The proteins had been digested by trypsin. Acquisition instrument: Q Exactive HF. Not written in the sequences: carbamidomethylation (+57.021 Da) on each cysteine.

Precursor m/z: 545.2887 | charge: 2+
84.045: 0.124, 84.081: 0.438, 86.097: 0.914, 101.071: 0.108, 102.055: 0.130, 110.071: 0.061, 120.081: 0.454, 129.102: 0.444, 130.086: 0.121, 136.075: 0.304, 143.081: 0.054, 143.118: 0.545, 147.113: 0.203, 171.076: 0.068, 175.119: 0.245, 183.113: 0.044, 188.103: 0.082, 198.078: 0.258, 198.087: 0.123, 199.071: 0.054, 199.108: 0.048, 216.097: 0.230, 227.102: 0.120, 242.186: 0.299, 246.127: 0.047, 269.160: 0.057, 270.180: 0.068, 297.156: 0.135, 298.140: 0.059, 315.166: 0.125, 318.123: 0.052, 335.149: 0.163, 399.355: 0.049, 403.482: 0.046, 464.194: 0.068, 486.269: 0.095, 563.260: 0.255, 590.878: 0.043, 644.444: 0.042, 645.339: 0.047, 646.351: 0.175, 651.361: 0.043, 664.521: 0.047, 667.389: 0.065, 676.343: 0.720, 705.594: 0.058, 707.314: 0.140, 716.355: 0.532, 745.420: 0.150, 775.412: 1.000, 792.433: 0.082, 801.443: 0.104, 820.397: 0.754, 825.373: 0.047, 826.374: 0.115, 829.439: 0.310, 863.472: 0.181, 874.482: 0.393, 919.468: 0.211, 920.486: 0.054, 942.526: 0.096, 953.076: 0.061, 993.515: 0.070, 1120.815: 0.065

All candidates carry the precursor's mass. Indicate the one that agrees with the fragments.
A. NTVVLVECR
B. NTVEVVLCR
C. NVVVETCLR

A, which is NTVVLVECR. The number of matched b and y ions is 9 for A, 6 for B and 1 for C.

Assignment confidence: 0.99
Peak labels:
- 175.119: y1
- 335.149: y2
- 464.194: y3
- 563.260: y4
- 676.343: y5
- 775.412: y6
- 874.482: y7
- 216.097: b2
- 315.166: b3
- 318.123: y2-NH3
- 198.087: b2-H2O
- 199.071: b2-NH3
- 297.156: b3-H2O
- 298.140: b3-NH3
- 188.103: a2
- 84.045: immonium E-H2O
- 86.097: immonium L/I
- 102.055: immonium E